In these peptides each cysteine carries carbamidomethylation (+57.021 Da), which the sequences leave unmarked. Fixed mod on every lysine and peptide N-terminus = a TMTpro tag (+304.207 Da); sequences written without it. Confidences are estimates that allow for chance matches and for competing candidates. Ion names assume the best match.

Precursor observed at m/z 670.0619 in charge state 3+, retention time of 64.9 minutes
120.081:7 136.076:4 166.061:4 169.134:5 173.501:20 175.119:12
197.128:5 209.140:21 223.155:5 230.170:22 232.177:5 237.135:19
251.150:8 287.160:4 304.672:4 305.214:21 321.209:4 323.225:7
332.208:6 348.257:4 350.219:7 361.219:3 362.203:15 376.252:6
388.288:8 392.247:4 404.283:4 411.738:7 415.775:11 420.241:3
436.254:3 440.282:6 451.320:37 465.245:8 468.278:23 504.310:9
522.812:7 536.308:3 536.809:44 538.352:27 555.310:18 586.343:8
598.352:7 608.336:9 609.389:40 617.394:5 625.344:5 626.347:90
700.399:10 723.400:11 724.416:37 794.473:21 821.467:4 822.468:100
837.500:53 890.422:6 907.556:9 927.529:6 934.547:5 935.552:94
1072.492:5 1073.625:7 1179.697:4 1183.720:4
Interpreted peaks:
451.320: y1 +K
538.352: y2 +S
609.389: y3 +A
724.416: y4 +D
837.500: y5 +L
1073.625: y7 +HV
468.278: b1 +Y
555.310: b2 +S
626.347: b3 +A
723.400: b4 +P
822.468: b5 +V
935.552: b6 +I
536.809: b7(2+) +H
586.343: b8(2+) +V
700.399: b10(2+) +LD
608.336: b3-H2O
440.282: a1
598.352: a3
794.473: a5
907.556: a6
169.134: PV-CO internal
197.128: PV internal
209.140: HV-CO internal
223.155: IH-CO internal
237.135: HV internal
251.150: IH internal
350.219: VIH internal
465.245: HVLD internal
136.076: imm. Y
305.214: tag ion
Candidates, best first:
#1 YSAPVIHVLDASK: 99%
Mods: only the fixed ones
Elemental formula: C80[13C]14H152N18[15N]4O25
Mass error: -0.6 ppm
Matched intensity: 77%
Cleavages seen: 12 of 12
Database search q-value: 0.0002
Protein match: Methionine synthase (Mtr, Q9Z2Q4)
Location: 864-876
Precursor neutral mass: 2007.164 Da

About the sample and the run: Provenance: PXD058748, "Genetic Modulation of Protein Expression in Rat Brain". The analysed material came from Rattus norvegicus. Sample conditions: material: whole brain. The protease here was trypsin. Tandem mass spectra were obtained on Orbitrap Fusion by means of HCD fragmentation.